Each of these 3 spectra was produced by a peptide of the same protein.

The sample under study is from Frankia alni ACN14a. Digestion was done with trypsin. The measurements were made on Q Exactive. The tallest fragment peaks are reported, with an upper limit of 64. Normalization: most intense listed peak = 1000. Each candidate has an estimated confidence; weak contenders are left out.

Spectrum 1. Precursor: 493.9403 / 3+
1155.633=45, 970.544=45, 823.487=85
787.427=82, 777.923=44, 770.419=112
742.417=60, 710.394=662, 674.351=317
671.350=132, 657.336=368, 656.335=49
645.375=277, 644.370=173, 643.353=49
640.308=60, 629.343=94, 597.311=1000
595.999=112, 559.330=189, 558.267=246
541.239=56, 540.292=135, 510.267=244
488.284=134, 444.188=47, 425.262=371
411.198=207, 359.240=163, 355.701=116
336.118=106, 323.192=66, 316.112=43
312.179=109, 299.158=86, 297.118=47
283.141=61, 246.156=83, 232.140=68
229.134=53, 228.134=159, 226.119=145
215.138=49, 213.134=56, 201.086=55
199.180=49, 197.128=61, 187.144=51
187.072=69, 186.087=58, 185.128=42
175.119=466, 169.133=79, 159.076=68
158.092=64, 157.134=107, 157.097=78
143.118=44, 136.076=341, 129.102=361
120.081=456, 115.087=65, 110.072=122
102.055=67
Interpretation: VPQGQFLLGDLHR [near certain, 99%]
Ion assignments:
1155.633=45 [y(10)], 970.544=45 [y(8)], 823.487=85 [none]
787.427=82 [none], 777.923=44 [none], 770.419=112 [b(7)]
742.417=60 [none], 710.394=662 [y(6)], 674.351=317 [none]
671.350=132 [internal PQGQFL], 657.336=368 [b(6)], 656.335=49 [none]
645.375=277 [none], 644.370=173 [none], 643.353=49 [none]
640.308=60 [b(6)-NH3], 629.343=94 [a(6)], 597.311=1000 [y(5)]
595.999=112 [none], 559.330=189 [none], 558.267=246 [internal PQGQF]
541.239=56 [none], 540.292=135 [y(4)], 510.267=244 [b(5)]
488.284=134 [none], 444.188=47 [none], 425.262=371 [y(3)]
411.198=207 [internal PQGQ], 359.240=163 [none], 355.701=116 [y(6) 2+]
336.118=106 [none], 323.192=66 [none], 316.112=43 [none]
312.179=109 [y(2)], 299.158=86 [y(5) 2+], 297.118=47 [none]
283.141=61 [internal PQG], 246.156=83 [none], 232.140=68 [none]
229.134=53 [none], 228.134=159 [none], 226.119=145 [internal PQ]
215.138=49 [none], 213.134=56 [y(3) 2+], 201.086=55 [none]
199.180=49 [none], 197.128=61 [b(2)], 187.144=51 [none]
187.072=69 [none], 186.087=58 [internal QG], 185.128=42 [none]
175.119=466 [y(1)], 169.133=79 [a(2)], 159.076=68 [none]
158.092=64 [y(1)-NH3], 157.134=107 [none], 157.097=78 [none]
143.118=44 [none], 136.076=341 [none], 129.102=361 [none]
120.081=456 [Imm-F], 115.087=65 [none], 110.072=122 [Imm-H]
102.055=67 [none]

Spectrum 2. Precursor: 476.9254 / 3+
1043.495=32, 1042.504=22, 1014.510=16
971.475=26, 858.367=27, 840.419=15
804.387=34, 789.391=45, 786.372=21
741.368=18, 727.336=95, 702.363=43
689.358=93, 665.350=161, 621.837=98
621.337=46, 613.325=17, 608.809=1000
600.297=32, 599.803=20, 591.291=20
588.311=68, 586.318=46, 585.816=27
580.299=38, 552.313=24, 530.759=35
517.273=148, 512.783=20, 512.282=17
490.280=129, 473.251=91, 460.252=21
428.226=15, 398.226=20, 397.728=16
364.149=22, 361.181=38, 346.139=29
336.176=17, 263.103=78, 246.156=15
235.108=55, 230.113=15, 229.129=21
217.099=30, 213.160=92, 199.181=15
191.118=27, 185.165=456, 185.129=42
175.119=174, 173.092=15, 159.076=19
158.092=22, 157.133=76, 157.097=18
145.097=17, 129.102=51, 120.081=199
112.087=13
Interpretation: VIGVDRSPDMLAR [near certain, 99%]
Ion assignments:
1043.495=32 [y(9)-NH3], 1042.504=22 [y(9)-H2O], 1014.510=16 [none]
971.475=26 [none], 858.367=27 [none], 840.419=15 [none]
804.387=34 [none], 789.391=45 [y(7)], 786.372=21 [none]
741.368=18 [none], 727.336=95 [none], 702.363=43 [y(6)]
689.358=93 [none], 665.350=161 [y(12) 2+], 621.837=98 [none]
621.337=46 [none], 613.325=17 [none], 608.809=1000 [y(11) 2+]
600.297=32 [y(11)-NH3 2+], 599.803=20 [y(11)-H2O 2+], 591.291=20 [none]
588.311=68 [none], 586.318=46 [none], 585.816=27 [none]
580.299=38 [y(10) 2+], 552.313=24 [none], 530.759=35 [y(9) 2+]
517.273=148 [none], 512.783=20 [none], 512.282=17 [none]
490.280=129 [y(4)], 473.251=91 [y(8) 2+], 460.252=21 [none]
428.226=15 [internal GVDR], 398.226=20 [none], 397.728=16 [none]
364.149=22 [none], 361.181=38 [none], 346.139=29 [none]
336.176=17 [none], 263.103=78 [none], 246.156=15 [y(2)]
235.108=55 [none], 230.113=15 [none], 229.129=21 [y(2)-NH3]
217.099=30 [none], 213.160=92 [b(2)], 199.181=15 [none]
191.118=27 [none], 185.165=456 [a(2)], 185.129=42 [internal LA]
175.119=174 [y(1)], 173.092=15 [none], 159.076=19 [none]
158.092=22 [y(1)-NH3], 157.133=76 [internal LA-CO], 157.097=18 [internal GV]
145.097=17 [none], 129.102=51 [internal GV-CO], 120.081=199 [none]
112.087=13 [Imm-R-NH3]

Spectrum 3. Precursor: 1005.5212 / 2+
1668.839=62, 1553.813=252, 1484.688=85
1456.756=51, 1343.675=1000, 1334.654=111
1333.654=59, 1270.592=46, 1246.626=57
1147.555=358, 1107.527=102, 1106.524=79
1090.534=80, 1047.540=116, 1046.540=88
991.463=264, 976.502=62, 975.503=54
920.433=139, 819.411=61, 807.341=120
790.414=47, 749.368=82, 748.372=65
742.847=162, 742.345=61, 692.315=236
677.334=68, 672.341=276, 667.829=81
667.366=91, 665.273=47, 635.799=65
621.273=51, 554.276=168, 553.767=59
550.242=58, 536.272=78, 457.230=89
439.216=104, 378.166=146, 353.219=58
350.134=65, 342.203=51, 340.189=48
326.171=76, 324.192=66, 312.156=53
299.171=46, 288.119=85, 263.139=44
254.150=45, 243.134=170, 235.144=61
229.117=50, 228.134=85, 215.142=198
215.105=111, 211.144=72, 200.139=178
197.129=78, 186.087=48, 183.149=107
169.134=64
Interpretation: EIVDPLPVGVALDAAC(+57.02)GTGR [near certain, 99%]
Ion assignments:
1668.839=62 [y(17)], 1553.813=252 [y(16)], 1484.688=85 [none]
1456.756=51 [y(15)], 1343.675=1000 [y(14)], 1334.654=111 [none]
1333.654=59 [none], 1270.592=46 [none], 1246.626=57 [y(13)]
1147.555=358 [y(12)], 1107.527=102 [none], 1106.524=79 [none]
1090.534=80 [y(11)], 1047.540=116 [none], 1046.540=88 [none]
991.463=264 [y(10)], 976.502=62 [none], 975.503=54 [none]
920.433=139 [y(9)], 819.411=61 [none], 807.341=120 [y(8)]
790.414=47 [none], 749.368=82 [none], 748.372=65 [none]
742.847=162 [none], 742.345=61 [none], 692.315=236 [y(7)]
677.334=68 [none], 672.341=276 [y(14) 2+], 667.829=81 [none]
667.366=91 [b(6)], 665.273=47 [none], 635.799=65 [none]
621.273=51 [y(6)], 554.276=168 [b(5)], 553.767=59 [none]
550.242=58 [y(5)], 536.272=78 [b(5)-H2O], 457.230=89 [b(4)]
439.216=104 [b(4)-H2O], 378.166=146 [none], 353.219=58 [internal PVGV]
350.134=65 [none], 342.203=51 [b(3)], 340.189=48 [none]
326.171=76 [internal DPL], 324.192=66 [b(3)-H2O], 312.156=53 [internal VDP]
299.171=46 [none], 288.119=85 [none], 263.139=44 [none]
254.150=45 [internal PVG], 243.134=170 [b(2)], 235.144=61 [none]
229.117=50 [internal LD], 228.134=85 [internal GVA], 215.142=198 [a(2)]
215.105=111 [internal VD], 211.144=72 [internal PL], 200.139=178 [none]
197.129=78 [internal PV], 186.087=48 [none], 183.149=107 [internal PL-CO]
169.134=64 [internal PV-CO]

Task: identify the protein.
Methyltransferase (FRAAL5015, Q0RFT6).

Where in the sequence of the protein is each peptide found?
EIVDPLPVGVALDAACGTGR (68-87), VIGVDRSPDMLAR (99-111), VPQGQFLLGDLHR (116-128).

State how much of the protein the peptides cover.
16% of the protein: 46 of 281 residues.